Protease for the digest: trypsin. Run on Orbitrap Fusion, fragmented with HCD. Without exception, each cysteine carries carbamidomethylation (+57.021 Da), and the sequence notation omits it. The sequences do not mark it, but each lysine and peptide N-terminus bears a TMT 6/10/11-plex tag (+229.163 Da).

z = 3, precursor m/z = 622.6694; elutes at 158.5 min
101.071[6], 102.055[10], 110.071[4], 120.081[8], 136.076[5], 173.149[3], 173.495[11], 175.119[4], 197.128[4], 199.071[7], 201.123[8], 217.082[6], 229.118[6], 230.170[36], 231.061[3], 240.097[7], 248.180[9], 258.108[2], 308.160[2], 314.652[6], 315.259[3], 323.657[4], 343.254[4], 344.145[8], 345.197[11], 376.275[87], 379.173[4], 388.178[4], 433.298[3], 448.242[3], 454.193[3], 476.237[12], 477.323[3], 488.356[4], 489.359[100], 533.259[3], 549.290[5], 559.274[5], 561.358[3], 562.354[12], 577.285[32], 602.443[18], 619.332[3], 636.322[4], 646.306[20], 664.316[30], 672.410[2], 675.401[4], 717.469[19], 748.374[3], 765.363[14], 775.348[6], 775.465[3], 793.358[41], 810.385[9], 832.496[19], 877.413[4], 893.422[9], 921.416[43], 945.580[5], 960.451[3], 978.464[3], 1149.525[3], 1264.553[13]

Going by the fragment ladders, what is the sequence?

Precursor at m/z 622.6694 and 3+, hence neutral mass 1864.986 Da.

y series, C-terminal end first, starting from the mass of water plus a proton (19.018):
y1 376.275: +357.257 = K(+229.16)
y2 489.359: +113.084 = L/I
y3 602.443: +113.084 = L/I
y4 717.469: +115.026 = D
y5 832.496: +115.027 = D
y6 945.580: +113.084 = L/I
Delta mass, final y ion to intact peptide (MH+): 920.41 = a stretch that the mass alone does not identify

The b series is read from the N-terminus and starts from a proton (1.007):
b1 345.197: +344.190 = D with the terminal +229.16
b2 476.237: +131.040 = M
b3 577.285: +101.048 = T
b4 664.316: +87.031 = S
b5 793.358: +129.042 = E
b6 921.416: +128.058 = Q
b8 1149.525: +228.109 = a gap consistent with D + L/I, or E + V, or M + P
b9 1264.553: +115.028 = D
From the final b ion to the full peptide (MH+, water subtracted): 583.43 = a stretch that the mass alone does not identify

Match: DMTSEQLDDILK, calculated mass 1864.986 Da. The masses do not tell L from I, so that choice is not read from the ladders.

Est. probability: 99%
Peaks accounted for:
101.07,imm Q
102.06,imm E
199.07,int. SE-H2O
201.12,int. LD-CO
217.08,int. SE
229.12,int. LD
230.17,cleaved tag
231.06,int. DD
240.10,int. EQ-H2O
258.11,int. EQ
344.15,int. LDD
345.20,b1
376.28,y1
448.24,a2
476.24,b2
489.36,y2
549.29,a3
559.27,b3-H2O
577.29,b3
602.44,y3
636.32,a4
646.31,b4-H2O
664.32,b4
717.47,y4
765.36,a5
775.35,b5-H2O
793.36,b5
832.50,y5
893.42,a6
921.42,b6
945.58,y6
1149.53,b8
1264.55,b9